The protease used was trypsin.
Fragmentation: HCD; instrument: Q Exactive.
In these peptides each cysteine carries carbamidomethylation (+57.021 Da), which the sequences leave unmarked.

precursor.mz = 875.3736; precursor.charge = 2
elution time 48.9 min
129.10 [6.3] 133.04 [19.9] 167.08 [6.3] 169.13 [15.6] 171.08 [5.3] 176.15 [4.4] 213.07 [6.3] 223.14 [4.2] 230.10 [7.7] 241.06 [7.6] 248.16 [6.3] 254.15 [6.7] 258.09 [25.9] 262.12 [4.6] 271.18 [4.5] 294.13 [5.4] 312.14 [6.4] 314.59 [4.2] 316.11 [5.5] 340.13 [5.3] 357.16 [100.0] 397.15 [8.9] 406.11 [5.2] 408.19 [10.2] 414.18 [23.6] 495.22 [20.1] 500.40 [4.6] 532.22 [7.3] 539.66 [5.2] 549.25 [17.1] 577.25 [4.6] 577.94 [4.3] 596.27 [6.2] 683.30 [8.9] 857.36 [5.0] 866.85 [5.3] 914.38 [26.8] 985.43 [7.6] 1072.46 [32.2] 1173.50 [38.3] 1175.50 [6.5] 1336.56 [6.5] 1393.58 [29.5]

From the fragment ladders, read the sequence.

The neutral mass is 1748.733 Da for the 2+ precursor at m/z 875.3736.

y-ion ladder, read starting at the C-terminus, from H2O plus a proton (19.018):
y2 248.16: +229.14 = possibly K + T
y3 408.19: +160.03 = C(+57.02)
y4 495.22: +87.03 = S
y5 596.27: +101.05 = T
y6 683.30: +87.03 = S
y8 857.36: +174.06 = possibly S + S
y9 914.38: +57.02 = G
y10 985.43: +71.05 = A
y11 1072.46: +87.03 = S
y12 1173.50: +101.04 = T
y13 1336.56: +163.06 = Y
y14 1393.58: +57.02 = G
MH+ minus the last y ion: 356.16 = an unassigned stretch

b-ion ladder, read starting at the N-terminus, from a single proton (1.007):
b2 258.09: +257.08 = possibly C(+57.02) + P, or E + Q
b3 357.16: +99.07 = V
b4 414.18: +57.02 = G
b5 577.25: +163.07 = Y

Reading, N- to C-terminus: [gap 257.08]VGYTSAG[gap 174.06]STSC[gap 229.14] (unresolved stretches are given as masses).

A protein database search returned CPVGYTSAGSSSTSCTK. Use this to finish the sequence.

The gap of 257.08 is C(cam)P, calculated 257.083.
The gap of 174.06 is SS, calculated 174.064.
The gap of 229.14 is TK, calculated 229.143.
The whole peptide comes to 1748.735 Da, against 1748.733 measured.

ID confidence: 0.99
Peaks accounted for: 357.16 -> b3; 1173.50 -> y12; 1072.46 -> y11; 1393.58 -> y14; 914.38 -> y9; 258.09 -> b2; 414.18 -> b4; 495.22 -> y4; 133.04 -> a1; 549.25 -> a5; 408.19 -> y3; 683.30 -> y6; 230.10 -> a2; 985.43 -> y10; 254.15 -> internal PVG; 1336.56 -> y13; 129.10 -> y1-H2O; 248.16 -> y2; 596.27 -> y5; 866.85 -> precursor-NH3 2+; 857.36 -> y8; 577.25 -> b5